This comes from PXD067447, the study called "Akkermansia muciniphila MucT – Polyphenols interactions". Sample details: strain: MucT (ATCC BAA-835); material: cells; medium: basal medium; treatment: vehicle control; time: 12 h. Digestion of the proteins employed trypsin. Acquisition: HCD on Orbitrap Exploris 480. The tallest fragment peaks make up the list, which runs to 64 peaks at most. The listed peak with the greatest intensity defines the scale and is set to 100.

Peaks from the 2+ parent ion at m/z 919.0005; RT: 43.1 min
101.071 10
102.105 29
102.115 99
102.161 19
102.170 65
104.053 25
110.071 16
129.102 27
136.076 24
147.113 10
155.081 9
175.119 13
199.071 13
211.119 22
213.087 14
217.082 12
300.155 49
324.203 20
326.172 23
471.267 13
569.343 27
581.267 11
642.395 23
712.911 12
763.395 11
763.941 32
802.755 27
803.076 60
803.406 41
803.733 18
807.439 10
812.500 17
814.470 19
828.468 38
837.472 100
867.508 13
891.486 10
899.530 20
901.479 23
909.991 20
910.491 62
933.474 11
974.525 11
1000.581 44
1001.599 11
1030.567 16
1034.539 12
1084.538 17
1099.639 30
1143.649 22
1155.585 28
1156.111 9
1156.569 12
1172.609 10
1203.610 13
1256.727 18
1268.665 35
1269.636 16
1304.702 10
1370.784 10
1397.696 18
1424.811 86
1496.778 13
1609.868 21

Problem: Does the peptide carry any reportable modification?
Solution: None.

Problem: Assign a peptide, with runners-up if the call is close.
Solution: ARLVELANYLLNREY, probability 99%

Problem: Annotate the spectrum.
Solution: 910.491 is parent-NH3++ | 828.468 is b14++ | 1268.665 is y10 | 763.941 is b13++ | 1155.585 is y9 | 569.343 is b5 | 136.076 is immonium Y | 211.119 is b2-NH3 | 1143.649 is b10 | 1609.868 is y13 | 909.991 is parent-H2O++ | 324.203 is b3-NH3 | 1397.696 is y11 | 1256.727 is b11 | 1084.538 is y8 | 1030.567 is b9 | 867.508 is b8 | 1496.778 is y12 | 581.267 is y4 | 1370.784 is b12 | 807.439 is y6
Looks chimeric with: ADIIPDIVTSGLPTVAVR (2+), giving 175.119 is y1 | 300.155 is b3 | 642.395 is y6 | 812.500 is y8 | 837.472 is b8 | 899.530 is y9 | 1000.581 is y10 | 1424.811 is y14